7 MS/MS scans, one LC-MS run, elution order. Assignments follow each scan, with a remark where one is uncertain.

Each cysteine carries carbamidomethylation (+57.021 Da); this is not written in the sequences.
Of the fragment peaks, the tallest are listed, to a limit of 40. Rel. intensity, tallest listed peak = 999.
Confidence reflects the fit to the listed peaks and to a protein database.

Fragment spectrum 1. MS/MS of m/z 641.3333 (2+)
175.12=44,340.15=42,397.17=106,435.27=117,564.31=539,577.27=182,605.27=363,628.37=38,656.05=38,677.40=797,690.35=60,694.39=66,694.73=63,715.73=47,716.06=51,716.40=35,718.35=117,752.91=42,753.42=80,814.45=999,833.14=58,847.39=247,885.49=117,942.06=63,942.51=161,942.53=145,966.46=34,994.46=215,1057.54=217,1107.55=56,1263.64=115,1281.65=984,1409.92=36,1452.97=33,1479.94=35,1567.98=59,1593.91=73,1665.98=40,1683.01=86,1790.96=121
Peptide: [Gln->pyro-Glu]-QLDGAHIEFLR
Assignment confidence: 99%
Alternative assignments: none
Mass error: +0.6 ppm | Bonds covered: 9 of 10
Peak assignments:
- 175.12: y1
- 435.27: y3
- 564.31: y4
- 677.40: y5
- 814.45: y6
- 885.49: y7
- 942.51: y8
- 1057.54: y9
- 340.15: b3
- 397.17: b4
- 605.27: b6
- 718.35: b7
- 847.39: b8
- 994.46: b9
- 1107.55: b10
- 577.27: a6
- 690.35: a7
- 966.46: a9
- 1281.65: precursor

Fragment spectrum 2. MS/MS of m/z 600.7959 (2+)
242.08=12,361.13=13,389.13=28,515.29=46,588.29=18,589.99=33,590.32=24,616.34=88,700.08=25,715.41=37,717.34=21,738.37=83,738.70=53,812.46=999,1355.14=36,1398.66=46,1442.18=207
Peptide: DSGEPVTPTAAR
Assignment confidence: 90%
Alternative assignments: none
Mass error: -0.8 ppm | Bonds covered: 4 of 11
Peak assignments:
- 515.29: y5
- 616.34: y6
- 715.41: y7
- 812.46: y8
- 389.13: b4
- 242.08: b3-H2O
- 361.13: a4

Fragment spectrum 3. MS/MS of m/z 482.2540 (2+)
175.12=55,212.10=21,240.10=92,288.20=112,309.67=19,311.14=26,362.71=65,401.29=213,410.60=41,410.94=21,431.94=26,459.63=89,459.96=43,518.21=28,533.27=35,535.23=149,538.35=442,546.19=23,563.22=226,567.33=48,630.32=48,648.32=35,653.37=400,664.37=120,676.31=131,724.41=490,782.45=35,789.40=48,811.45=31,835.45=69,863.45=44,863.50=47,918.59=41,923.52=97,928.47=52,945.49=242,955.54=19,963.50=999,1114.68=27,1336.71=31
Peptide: [Gln->pyro-Glu]-QQADHLLR
Assignment confidence: 99%
Alternative assignments: none
Mass error: +0.1 ppm | Bonds covered: 6 of 7
Peak assignments:
- 175.12: y1
- 288.20: y2
- 401.29: y3
- 538.35: y4
- 653.37: y5
- 724.41: y6
- 362.71: y6++
- 240.10: b2
- 311.14: b3
- 563.22: b5
- 676.31: b6
- 789.40: b7
- 835.45: y7-NH3
- 212.10: a2
- 535.23: a5
- 648.32: a6
- 963.50: precursor

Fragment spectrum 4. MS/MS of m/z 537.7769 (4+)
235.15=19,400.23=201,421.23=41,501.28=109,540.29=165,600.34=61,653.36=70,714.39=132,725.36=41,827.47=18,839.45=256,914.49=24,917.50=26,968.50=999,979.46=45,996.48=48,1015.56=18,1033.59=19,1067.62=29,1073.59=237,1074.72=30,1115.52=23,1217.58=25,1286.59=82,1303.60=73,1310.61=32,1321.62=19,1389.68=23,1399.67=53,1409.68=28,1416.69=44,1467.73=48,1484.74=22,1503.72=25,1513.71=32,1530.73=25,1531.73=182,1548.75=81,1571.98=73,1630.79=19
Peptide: QEM[Oxidation]ELHLVHTSINVTPQR
Assignment confidence: 90%
Alternative assignments: none
Mass error: -0.4 ppm | Bonds covered: 7 of 17
Peak assignments:
- 400.23: y3
- 501.28: y4
- 600.34: y5
- 714.39: y6
- 827.47: y7
- 1015.56: y9
- 996.48: b8
- 1321.62: b11
- 1548.75: b13
- 979.46: b8-NH3
- 1115.52: b9-H2O
- 1303.60: b11-H2O
- 1416.69: b12-H2O
- 1484.74: b13-CH4SO
- 1530.73: b13-H2O
- 1531.73: b13-NH3
- 1630.79: b14-NH3

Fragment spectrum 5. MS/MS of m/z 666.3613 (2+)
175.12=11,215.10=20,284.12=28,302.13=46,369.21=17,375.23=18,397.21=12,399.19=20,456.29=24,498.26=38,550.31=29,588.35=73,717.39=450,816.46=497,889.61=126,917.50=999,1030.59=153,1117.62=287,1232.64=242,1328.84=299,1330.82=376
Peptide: VDSLTVENVSLR
Assignment confidence: 99%
Alternative assignments: none
Mass error: -0.9 ppm | Bonds covered: 9 of 11
Peak assignments:
- 175.12: y1
- 375.23: y3
- 588.35: y5
- 717.39: y6
- 816.46: y7
- 917.50: y8
- 1030.59: y9
- 1117.62: y10
- 1232.64: y11
- 215.10: b2
- 302.13: b3
- 456.29: y4-H2O
- 550.31: y10-H2O++
- 284.12: b3-H2O
- 397.21: b4-H2O
- 498.26: b5-H2O

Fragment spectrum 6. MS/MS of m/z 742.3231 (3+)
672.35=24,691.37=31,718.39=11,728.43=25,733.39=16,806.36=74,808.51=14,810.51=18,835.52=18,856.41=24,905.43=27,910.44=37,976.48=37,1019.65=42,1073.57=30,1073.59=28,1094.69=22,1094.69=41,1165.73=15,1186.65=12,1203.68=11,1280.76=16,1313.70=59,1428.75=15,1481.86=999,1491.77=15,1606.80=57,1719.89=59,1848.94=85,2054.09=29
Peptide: [Acetyl]-AEASQDM[Oxidation]SELEAVDSSEGVGR
Assignment confidence: 60%
Alternative assignments: other, 40%
Peak assignments:
- 806.36: y8
- 905.43: y9
- 976.48: y10

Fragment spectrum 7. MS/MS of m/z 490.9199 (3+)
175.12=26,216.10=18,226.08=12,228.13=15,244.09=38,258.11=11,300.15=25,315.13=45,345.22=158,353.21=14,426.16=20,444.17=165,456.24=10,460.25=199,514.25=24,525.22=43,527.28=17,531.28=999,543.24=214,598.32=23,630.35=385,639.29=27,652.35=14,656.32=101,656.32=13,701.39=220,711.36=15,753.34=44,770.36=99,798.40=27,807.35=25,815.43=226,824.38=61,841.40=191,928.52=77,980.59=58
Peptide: NEAEVLNAVADAVR
Assignment confidence: 90%
Alternative assignments: none
Mass error: -6.5 ppm | Bonds covered: 11 of 13
Peak assignments:
- 175.12: y1
- 345.22: y3
- 460.25: y4
- 531.28: y5
- 630.35: y6
- 701.39: y7
- 815.43: y8
- 928.52: y9
- 244.09: b2
- 315.13: b3
- 444.17: b4
- 543.24: b5
- 656.32: b6
- 770.36: b7
- 841.40: b8
- 798.40: y8-NH3
- 226.08: b2-H2O
- 426.16: b4-H2O
- 525.22: b5-H2O
- 639.29: b6-NH3
- 753.34: b7-NH3
- 824.38: b8-NH3
- 216.10: a2
- 228.13: LN internal
- 258.11: ADA internal
- 300.15: AEV internal
- 456.24: EVLN internal

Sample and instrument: The biological source of the sample is Physcomitrium patens. Protease for the digest: trypsin. Tandem mass spectra were obtained on LTQ Orbitrap Velos.